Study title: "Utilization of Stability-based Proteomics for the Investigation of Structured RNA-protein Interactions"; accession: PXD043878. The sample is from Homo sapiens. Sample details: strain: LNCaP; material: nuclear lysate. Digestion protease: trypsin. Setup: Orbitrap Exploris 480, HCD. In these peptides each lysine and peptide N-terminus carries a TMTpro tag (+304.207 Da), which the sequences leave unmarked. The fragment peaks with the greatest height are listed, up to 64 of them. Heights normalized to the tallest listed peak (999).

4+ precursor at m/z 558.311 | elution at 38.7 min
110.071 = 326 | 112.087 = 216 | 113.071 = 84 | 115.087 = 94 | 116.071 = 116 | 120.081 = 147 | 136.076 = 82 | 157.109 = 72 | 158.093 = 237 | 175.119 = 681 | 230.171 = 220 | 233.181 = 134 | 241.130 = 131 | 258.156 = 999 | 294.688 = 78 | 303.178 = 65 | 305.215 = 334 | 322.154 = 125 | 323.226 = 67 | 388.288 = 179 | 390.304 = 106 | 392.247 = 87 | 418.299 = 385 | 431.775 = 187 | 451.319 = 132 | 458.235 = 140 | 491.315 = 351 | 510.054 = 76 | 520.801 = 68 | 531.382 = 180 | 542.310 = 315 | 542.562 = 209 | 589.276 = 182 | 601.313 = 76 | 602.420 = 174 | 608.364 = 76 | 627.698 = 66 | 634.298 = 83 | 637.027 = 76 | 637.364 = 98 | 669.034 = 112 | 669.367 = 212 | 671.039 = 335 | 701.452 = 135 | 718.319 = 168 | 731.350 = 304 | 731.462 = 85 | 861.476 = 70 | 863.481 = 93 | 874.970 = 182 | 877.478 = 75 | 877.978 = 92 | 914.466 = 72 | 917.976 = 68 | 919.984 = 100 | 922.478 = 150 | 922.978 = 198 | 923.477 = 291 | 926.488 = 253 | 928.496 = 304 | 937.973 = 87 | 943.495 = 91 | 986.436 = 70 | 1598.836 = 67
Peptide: LLAEKEREMAEM[+15.9949]R, 0.80; alternatively LLAEKEREM[+15.9949]AEMR, 0.20
What each peak is (first sequence):
258.156  y2-CH4SO
175.119  y1
418.299  b1
305.215  intact tag
542.310  prec-CH4SO^4+
158.093  y1-NH3
112.087  imm(R-NH3)
542.562  prec-CH4SO^4+ isotope
589.276  y5-CH4SO
531.382  b2
602.420  b3
718.319  y6-CH4SO
458.235  y4-CH4SO
322.154  y2
390.304  a1
637.364  b11^3+ isotope
731.462  b4
637.027  b11^3+
157.109  y1-H2O